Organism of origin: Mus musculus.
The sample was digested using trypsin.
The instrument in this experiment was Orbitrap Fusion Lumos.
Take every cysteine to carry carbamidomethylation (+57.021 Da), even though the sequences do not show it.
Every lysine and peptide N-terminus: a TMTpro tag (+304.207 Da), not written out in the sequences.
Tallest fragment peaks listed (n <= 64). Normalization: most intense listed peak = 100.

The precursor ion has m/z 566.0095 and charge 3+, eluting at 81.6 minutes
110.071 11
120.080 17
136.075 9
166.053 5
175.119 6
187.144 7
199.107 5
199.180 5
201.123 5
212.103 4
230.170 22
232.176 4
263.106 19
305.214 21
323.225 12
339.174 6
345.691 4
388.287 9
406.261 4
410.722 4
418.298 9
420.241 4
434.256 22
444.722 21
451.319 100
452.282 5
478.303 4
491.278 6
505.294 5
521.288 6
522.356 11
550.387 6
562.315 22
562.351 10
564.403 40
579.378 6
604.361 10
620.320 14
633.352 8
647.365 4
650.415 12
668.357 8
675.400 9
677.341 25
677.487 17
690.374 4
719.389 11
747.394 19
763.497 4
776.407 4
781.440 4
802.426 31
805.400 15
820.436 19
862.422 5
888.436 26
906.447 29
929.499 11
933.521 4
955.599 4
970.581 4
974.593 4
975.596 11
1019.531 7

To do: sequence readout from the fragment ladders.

From precursor m/z 566.0095 and charge 3+, the neutral mass comes to 1695.007 Da.

The y ladder begins at 19.018 (water plus a proton) and is read from the C-terminus:
y1 451.319: +432.301 = K(+304.21)
y2 564.403: +113.084 = L/I
y3 677.487: +113.084 = L/I
Beyond the last y ion, up to the whole peptide (MH+): 1018.53 = an unresolved gap

The b series is read from the N-terminus and starts from a proton (1.007):
b1 434.256: +433.249 = E with the terminal +304.21
b2 562.315: +128.059 = Q
b3 677.341: +115.026 = D
b4 805.400: +128.059 = Q
b5 906.447: +101.047 = T
b6 1019.531: +113.084 = L/I
MH+ - H2O - last b ion: 658.47 = an unresolved gap

For the matched peptide, EQDQTLLLK, the calculated mass is 1695.006 Da. Telling L from I takes more than these masses.

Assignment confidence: confident
Interpreted peaks: 451.319 y1, 564.403 y2, 677.487 y3, 434.256 b1, 562.315 b2, 677.341 b3, 805.400 b4, 906.447 b5, 1019.531 b6, 888.436 b5-H2O, 406.261 a1, 305.214 whole tag